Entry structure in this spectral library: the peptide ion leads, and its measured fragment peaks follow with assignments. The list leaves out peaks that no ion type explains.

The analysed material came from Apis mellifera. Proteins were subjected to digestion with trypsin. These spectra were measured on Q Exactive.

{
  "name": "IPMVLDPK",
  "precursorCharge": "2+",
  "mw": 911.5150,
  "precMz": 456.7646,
  "mzs": [129.10, 130.09, 147.11, 183.15, 211.14, 226.15, 244.17, 328.17, 342.18, 413.26, 441.25, 459.23, 472.27, 556.28, 571.34, 669.37, 702.39, 799.43],
  "intensities": [30, 11, 28, 8, 10, 17, 100, 24, 5, 6, 11, 4, 4, 39, 7, 6, 12, 8],
  "assignment": ["y1-H2O+", "y1-NH3+", "y1+", "a2+", "b2+", "y2-H2O+", "y2+", "internal-PMV", "b3+", "a4+", "b4+", "internal-MVLD", "y4+", "internal-PMVLD", "y5+", "b6+", "y6+", "y7+"]
}
Assignment confidence: 0.99

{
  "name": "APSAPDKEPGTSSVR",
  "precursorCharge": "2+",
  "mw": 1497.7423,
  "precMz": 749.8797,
  "mzs": [141.10, 167.08, 169.10, 175.12, 185.09, 213.09, 238.12, 256.13, 299.17, 309.16, 327.17, 341.18, 470.22, 606.32, 665.83, 686.35, 703.37, 740.88, 778.38, 796.38, 814.41, 832.42, 960.51, 1075.54, 1154.58, 1155.56, 1172.59, 1243.62, 1330.66, 1427.71, 1498.75],
  "intensities": [9, 3, 8, 6, 3, 3, 16, 16, 6, 10, 9, 8, 10, 2, 3, 3, 80, 3, 3, 3, 3, 19, 31, 9, 4, 3, 100, 17, 22, 24, 66],
  "assignment": ["a2+", "internal-PS-H2O", "b2+", "y1+", "internal-PS", "internal-PD", "b3-H2O+", "b3+", "a4+", "b4-H2O+", "b4+", "internal-PDK", "internal-PDKE", "y6+", "y13++", "y7-NH3+", "y7+", "precursor-H2O++", "b8-H2O+", "b8+", "y8-H2O+", "y8+", "y9+", "y10+", "y11-H2O+", "y11-NH3+", "y11+", "y12+", "y13+", "y14+", "precursor+"]
}
Assignment confidence: 0.99